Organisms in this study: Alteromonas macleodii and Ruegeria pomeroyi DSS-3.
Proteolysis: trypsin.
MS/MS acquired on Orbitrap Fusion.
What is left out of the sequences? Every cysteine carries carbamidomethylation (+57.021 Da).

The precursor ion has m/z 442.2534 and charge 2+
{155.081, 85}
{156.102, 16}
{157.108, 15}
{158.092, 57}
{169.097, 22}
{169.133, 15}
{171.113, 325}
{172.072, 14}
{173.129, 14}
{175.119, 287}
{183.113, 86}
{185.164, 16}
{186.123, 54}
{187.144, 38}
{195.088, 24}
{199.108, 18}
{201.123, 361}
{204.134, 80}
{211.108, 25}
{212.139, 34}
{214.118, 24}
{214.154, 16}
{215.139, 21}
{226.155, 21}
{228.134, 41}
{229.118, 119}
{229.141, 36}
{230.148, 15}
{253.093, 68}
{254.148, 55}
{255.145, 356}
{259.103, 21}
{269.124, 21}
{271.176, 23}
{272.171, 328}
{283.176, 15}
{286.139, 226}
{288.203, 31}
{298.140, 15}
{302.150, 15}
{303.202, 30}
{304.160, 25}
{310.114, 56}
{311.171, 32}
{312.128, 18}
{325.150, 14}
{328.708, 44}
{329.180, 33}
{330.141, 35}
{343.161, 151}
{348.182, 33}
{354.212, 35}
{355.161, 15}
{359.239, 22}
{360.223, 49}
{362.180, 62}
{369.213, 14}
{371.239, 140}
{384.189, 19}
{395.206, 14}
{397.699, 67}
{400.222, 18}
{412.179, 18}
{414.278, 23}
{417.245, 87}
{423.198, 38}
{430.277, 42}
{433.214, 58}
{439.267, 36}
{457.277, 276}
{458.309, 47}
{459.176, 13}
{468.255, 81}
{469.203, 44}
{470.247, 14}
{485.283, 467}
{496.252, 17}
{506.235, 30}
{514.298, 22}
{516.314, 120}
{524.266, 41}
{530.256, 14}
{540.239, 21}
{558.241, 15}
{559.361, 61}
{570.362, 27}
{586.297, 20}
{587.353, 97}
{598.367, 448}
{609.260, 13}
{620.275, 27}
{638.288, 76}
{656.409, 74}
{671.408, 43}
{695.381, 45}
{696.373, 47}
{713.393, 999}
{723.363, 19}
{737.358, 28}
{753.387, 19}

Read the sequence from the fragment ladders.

Precursor m/z 442.2534, charge 2+, neutral mass 882.492 Da.

y series, read from the C-terminus, beginning at water plus a proton (19.018):
y1 175.119: +156.101 = R
y2 272.171: +97.052 = P
y3 371.239: +99.068 = V
y4 485.283: +114.044 = N
y5 598.367: +113.084 = L/I
y6 713.393: +115.026 = D
Going from the last y ion to the whole peptide (MH+): 170.11 = a gap consistent with A + V, or G + L/I

b ions read from the N-terminal end; the starting point is a proton (1.007):
b2 171.113: +170.106 = a gap consistent with A + V, or G + L/I
b3 286.139: +115.026 = D

Partial sequence: [170.106 Da]DLNVPR. I and L are not distinguished.

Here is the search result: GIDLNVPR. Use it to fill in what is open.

Gap 170.106 -> GI (170.106)
Total: 882.492 Da calculated, 882.492 Da from the precursor.

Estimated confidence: near certain
Assigned peaks:
* 157.108 = y1-H2O
* 158.092 = y1-NH3
* 171.113 = b2
* 175.119 = y1
* 186.123 = int(NV-CO)
* 201.123 = int(ID-CO)
* 214.118 = int(NV)
* 228.134 = int(LN)
* 229.118 = int(ID)
* 255.145 = y2-NH3
* 272.171 = y2
* 286.139 = b3
* 311.171 = int(NVP)
* 343.161 = int(DLN)
* 354.212 = y3-NH3
* 371.239 = y3
* 468.255 = y4-NH3
* 485.283 = y4
* 598.367 = y5
* 695.381 = y6-H2O
* 696.373 = y6-NH3
* 713.393 = y6